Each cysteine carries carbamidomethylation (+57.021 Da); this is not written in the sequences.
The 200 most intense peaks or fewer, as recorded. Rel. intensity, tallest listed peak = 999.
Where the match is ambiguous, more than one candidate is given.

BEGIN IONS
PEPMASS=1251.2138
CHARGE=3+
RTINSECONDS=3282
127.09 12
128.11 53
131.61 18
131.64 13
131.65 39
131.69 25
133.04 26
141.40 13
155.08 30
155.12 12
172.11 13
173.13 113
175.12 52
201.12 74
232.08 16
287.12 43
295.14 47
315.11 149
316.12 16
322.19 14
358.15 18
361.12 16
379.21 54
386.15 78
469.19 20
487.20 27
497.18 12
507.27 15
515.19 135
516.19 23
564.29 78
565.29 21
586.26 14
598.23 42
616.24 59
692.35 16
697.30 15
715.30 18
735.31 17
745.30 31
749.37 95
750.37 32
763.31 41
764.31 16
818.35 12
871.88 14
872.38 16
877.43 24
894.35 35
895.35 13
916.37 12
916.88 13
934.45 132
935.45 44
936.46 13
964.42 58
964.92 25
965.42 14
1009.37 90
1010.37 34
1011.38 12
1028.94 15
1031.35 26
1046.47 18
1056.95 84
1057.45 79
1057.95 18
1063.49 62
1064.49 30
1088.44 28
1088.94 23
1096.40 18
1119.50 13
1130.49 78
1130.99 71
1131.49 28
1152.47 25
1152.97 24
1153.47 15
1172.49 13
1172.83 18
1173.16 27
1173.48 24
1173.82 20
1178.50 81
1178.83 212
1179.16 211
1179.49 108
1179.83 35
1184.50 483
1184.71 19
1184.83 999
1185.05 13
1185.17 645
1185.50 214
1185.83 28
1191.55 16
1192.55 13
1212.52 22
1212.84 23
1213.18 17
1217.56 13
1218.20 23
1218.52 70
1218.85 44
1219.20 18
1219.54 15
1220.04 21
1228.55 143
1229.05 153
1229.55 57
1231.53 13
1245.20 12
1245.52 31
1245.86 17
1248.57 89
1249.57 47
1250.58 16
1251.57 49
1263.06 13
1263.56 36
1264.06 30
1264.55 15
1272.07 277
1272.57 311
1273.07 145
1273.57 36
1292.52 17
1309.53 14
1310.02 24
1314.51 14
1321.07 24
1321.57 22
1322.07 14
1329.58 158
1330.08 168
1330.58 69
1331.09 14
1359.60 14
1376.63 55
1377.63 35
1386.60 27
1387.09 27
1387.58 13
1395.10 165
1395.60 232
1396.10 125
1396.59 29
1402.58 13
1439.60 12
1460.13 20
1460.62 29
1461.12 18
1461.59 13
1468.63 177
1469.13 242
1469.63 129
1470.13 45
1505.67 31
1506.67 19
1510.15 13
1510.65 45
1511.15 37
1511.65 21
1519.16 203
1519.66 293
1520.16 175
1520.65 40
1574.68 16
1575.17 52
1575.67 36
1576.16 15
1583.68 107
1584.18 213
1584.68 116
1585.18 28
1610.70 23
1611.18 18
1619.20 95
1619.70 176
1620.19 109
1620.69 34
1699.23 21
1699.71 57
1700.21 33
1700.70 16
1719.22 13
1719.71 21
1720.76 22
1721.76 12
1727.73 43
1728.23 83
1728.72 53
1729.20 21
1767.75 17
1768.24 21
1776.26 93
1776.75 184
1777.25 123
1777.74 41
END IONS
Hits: no confident match
Neutral mass: 3750.620 Da

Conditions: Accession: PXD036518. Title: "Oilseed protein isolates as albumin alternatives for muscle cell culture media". Sample conditions: organism: Brassica napus; material: rapeseed protein isolate; extract: alkaline extraction, acid precipitation, soluble at pH 7.2, ultrafiltration 3 kDa. Proteolysis was carried out with trypsin. Recorded with HCD fragmentation (instrument: Orbitrap Exploris 480).